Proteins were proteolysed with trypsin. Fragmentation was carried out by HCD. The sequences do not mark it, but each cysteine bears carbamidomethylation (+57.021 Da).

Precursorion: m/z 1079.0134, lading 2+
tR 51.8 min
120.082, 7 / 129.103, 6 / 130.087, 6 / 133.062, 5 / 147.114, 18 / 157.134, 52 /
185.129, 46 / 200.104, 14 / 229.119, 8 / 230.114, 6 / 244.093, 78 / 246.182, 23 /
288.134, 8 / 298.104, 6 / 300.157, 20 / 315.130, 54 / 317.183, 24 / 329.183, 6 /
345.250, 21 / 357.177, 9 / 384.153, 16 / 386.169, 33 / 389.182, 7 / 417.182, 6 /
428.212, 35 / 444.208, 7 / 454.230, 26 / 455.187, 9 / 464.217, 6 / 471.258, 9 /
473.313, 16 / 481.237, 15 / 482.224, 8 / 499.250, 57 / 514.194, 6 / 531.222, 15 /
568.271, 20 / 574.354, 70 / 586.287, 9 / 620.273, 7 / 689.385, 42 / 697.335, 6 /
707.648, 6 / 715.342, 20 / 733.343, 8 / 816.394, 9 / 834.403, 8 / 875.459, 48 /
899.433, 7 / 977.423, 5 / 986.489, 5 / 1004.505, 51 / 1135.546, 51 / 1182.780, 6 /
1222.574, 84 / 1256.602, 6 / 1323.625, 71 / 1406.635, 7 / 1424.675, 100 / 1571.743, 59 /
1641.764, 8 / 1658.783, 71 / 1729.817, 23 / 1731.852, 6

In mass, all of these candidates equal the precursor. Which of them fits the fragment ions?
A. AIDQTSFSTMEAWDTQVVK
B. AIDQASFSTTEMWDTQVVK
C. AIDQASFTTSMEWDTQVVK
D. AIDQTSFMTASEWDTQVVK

Choice C, AIDQASFTTSMEWDTQVVK.

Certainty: confident
Peak identities:
- 147.11: y1
- 246.18: y2
- 345.25: y3
- 473.31: y4
- 574.35: y5
- 689.39: y6
- 875.46: y7
- 1004.51: y8
- 1135.55: y9
- 568.27: y9^2+
- 1222.57: y10
- 1323.63: y11
- 1424.68: y12
- 1571.74: y13
- 1658.78: y14
- 1729.82: y15
- 185.13: b2
- 300.16: b3
- 428.21: b4
- 499.25: b5
- 586.29: b6
- 733.34: b7
- 834.40: b8
- 129.10: y1-18
- 130.09: y1-17
- 986.49: y8-18
- 1641.76: y14-17
- 481.24: b5-18
- 482.22: b5-17
- 715.34: b7-18
- 816.39: b8-18
- 157.13: a2
- 471.26: a5
- 200.10: internal QA
- 229.12: internal ID
- 230.11: internal TQ
- 244.09: internal DQ
- 315.13: internal DQA
- 329.18: internal TQV
- 357.18: internal IDQ
- 444.21: internal DTQV
- 531.22: internal WDTQ
- 120.08: imm(F)